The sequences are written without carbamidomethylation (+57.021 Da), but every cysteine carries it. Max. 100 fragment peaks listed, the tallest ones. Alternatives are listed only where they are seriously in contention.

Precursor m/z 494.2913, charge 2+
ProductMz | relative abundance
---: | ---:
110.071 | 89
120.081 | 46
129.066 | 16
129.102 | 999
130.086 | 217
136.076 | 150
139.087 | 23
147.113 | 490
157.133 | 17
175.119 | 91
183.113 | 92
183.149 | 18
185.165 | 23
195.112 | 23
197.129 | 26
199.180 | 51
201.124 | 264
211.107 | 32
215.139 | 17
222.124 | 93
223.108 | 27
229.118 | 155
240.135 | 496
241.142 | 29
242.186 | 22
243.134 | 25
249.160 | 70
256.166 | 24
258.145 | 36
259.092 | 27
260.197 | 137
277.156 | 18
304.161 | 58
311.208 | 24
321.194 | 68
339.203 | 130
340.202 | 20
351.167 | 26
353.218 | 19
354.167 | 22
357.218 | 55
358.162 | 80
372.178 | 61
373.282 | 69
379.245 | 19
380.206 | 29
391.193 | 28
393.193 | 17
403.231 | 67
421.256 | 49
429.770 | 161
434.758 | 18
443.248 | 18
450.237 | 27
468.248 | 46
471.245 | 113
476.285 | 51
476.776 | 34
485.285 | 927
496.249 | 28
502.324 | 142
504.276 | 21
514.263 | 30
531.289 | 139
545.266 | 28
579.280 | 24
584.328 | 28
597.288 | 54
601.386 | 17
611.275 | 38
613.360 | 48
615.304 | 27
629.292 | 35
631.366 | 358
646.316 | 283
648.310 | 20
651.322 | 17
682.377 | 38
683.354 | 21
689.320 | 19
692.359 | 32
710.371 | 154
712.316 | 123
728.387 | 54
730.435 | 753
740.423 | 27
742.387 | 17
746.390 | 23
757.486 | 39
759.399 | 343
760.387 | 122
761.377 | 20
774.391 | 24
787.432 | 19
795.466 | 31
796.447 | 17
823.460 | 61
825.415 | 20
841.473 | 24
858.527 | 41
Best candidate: EKVEELIK
Match confidence: confident, 99%
Elemental formula: C44H78N10O15
Calculated monoisotopic mass: 986.5648 Da
Precursor mass error: +3.3 ppm
Bond coverage: 7 of 7
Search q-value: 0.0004
From protein: DNA topoisomerase 2-beta (Top2b, Q64511)
Location: 1145-1152
Peak labels: y1-H2O+ at 129.102, parent-H2O++ at 485.285, y6+ at 730.435, b2-H2O+ at 240.135, y1+ at 147.113, y5+ at 631.366, VE-CO internal at 201.124, y1-NH3+ at 130.086, y7++ at 429.770, VE internal at 229.118, b6-H2O+ at 710.371, y4+ at 502.324, y2+ at 260.197, b3-H2O+ at 339.203, VEEL internal at 471.245, VEE internal at 358.162, y3+ at 373.282, EEL internal at 372.178, b7-H2O+ at 823.460, b3+ at 357.218, b5-H2O+ at 597.288, b6+ at 728.387, y7-NH3++ at 421.256, y5-H2O+ at 613.360, b4-H2O+ at 468.248, y7+ at 858.527, b2+ at 258.145, VE-H2O internal at 211.107, EE internal at 259.092, b5+ at 615.304, EL internal at 243.134, b7+ at 841.473, EEL-H2O internal at 354.167, y2-H2O+ at 242.186, EL-CO internal at 215.139

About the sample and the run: Derived from Mus musculus. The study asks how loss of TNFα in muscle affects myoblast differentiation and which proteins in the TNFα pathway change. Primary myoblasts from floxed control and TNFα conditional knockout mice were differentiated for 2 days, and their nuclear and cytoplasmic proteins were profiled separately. Conditions of this sample: material: primary myoblasts; genotype: floxed control (Tnf flox); time: 2 days differentiation; extract: nuclear protein fraction. The protease used was trypsin. Setup: Orbitrap Exploris 480, HCD.